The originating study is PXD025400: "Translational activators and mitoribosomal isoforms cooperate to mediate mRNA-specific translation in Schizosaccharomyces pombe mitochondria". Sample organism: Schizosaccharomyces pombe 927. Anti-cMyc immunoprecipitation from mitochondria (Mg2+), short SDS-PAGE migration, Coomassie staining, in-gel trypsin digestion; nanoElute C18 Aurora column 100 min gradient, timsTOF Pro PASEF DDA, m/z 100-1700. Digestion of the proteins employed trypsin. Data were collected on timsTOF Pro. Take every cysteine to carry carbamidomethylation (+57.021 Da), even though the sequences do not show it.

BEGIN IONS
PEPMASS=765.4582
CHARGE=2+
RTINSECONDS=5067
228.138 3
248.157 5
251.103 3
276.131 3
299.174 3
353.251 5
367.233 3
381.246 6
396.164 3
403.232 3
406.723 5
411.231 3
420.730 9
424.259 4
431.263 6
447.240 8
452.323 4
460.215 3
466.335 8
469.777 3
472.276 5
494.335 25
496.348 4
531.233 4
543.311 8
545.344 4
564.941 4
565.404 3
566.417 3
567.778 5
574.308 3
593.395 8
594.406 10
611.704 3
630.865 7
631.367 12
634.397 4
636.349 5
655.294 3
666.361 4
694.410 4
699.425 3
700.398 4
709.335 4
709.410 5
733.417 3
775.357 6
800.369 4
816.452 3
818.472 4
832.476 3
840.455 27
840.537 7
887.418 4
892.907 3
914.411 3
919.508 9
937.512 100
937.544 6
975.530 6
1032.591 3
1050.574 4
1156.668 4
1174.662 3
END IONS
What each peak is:
* 840.455 = y8
* 420.730 = y8(2+)
* 937.512 = y9
* 630.865 = y12(2+)
* 367.233 = b4
* 593.395 = b6
* 565.404 = a6
Peptide candidates: {"GLVPLLPPPSSSIPR": "90%"}
PTMs: none; Formula: C71H120N18O19; Matched intensity: 36%; Organism: Schizosaccharomyces pombe; Neutral mass: 1528.902 Da; Order taken from the database: G1-V3, P8-R15